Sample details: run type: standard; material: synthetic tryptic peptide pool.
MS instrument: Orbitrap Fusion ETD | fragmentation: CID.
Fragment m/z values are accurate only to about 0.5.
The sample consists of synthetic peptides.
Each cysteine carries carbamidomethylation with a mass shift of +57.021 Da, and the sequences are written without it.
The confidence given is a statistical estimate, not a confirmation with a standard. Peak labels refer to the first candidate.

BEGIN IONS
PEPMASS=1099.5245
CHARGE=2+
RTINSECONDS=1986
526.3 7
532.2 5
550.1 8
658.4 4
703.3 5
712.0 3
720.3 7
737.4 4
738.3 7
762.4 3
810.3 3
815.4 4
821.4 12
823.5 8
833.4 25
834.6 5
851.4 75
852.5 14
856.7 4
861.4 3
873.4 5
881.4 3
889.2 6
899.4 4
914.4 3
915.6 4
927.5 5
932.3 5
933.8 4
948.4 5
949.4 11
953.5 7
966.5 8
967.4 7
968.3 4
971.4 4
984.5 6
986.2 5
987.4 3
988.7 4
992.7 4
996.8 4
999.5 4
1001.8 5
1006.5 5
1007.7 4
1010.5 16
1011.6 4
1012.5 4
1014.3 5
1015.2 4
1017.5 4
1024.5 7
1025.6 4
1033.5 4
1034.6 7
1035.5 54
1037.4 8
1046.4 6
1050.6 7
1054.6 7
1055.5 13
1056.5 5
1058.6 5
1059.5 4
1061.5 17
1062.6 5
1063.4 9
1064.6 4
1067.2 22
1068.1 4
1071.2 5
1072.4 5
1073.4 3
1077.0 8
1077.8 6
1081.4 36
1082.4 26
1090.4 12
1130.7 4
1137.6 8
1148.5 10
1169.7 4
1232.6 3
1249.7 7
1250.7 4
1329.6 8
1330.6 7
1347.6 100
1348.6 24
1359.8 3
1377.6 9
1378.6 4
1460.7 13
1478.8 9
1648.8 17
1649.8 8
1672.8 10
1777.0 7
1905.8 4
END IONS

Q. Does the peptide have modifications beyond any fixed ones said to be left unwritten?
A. Negative.

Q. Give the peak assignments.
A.
y4: 550.1
y7 +TGI: 821.4
y8 +Q: 949.4
y9 +T: 1050.6
y10 +S: 1137.6
y12 +PL: 1347.6
y13 +I: 1460.7
y15 +PD: 1672.8
y18++ +HTS: 999.5
b5: 526.3
b7 +PD: 738.3
b8 +I: 851.4
b9 +P: 948.4
b10 +L: 1061.5
b11 +S: 1148.5
b12 +T: 1249.7
b13 +Q: 1377.6
b14 +T: 1478.8
b16 +GI: 1648.8
b17 +Q: 1777.0
b19++ +EN: 1010.5
y4-H2O: 532.2
y6-NH3: 703.3
y8-NH3: 932.3
y12-H2O: 1329.6
b8-H2O: 833.4
b11-H2O: 1130.7
a8: 823.5
precursor-H2O++: 1090.4
b8-H2O iso1: 834.6
b8 iso1: 852.5
b10 iso1: 1062.6
y12 iso1: 1348.6
b13 iso1: 1378.6
b16 iso1: 1649.8

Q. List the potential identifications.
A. ISHTSPDIPLSTQTGIQENC
P(correct): 99%
Other contenders: n/a

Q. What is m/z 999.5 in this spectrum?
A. What appears at m/z 999.5 is y18++, namely the last 18 residues (HTSPDIPLSTQTGIQENC), charge 2+.